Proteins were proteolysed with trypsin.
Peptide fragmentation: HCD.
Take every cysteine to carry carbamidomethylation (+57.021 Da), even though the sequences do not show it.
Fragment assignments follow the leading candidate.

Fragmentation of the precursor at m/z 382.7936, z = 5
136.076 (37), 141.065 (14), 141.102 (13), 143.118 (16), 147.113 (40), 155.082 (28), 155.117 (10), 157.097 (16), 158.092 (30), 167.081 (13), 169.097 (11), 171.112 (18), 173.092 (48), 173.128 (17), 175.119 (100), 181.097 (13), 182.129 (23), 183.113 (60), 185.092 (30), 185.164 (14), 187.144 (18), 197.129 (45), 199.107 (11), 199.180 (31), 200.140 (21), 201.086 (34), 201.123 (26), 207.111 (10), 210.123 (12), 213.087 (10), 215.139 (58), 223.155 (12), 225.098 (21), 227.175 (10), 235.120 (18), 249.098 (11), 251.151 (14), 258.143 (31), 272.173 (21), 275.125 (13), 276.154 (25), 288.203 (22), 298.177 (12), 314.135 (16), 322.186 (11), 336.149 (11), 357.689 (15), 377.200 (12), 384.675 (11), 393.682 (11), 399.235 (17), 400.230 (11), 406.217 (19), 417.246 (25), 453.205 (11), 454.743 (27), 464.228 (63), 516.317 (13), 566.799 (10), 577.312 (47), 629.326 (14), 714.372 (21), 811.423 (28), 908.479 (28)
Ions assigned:
y1-NH3 158.092
a2 173.092
y1 175.119
b2 201.086
y6^2 357.689
y3 377.200
y7^2 406.217
y8^2 454.743
y4 464.228
y5 577.312
y6 714.372
y7 811.423
y8 908.479
Sequence: AELPTEHHSPPHLSAMR (almost certain, 99%)
Modified residues: none
Calculated monoisotopic mass: 1908.9265 Da